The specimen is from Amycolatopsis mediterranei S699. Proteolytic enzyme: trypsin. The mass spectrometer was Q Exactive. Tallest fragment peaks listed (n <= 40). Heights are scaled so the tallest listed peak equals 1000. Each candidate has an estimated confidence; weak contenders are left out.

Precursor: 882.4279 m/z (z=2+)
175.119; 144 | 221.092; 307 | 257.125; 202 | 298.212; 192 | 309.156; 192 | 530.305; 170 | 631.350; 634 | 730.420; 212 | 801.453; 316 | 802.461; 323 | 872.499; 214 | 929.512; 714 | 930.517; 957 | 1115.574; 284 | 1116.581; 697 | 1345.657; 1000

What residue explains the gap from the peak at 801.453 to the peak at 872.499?
gap=71.046; residue=alanine (A); residue mass=71.037

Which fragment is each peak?
175.119 y1, 530.305 y5, 631.350 y6, 730.420 y7, 801.453 y8, 872.499 y9, 929.512 y10, 221.092 b2, 257.125 int. GAQ, 802.461 y8 iso1

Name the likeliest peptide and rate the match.
YGAQGGDWGAAVTNAVAR (confidence 99%)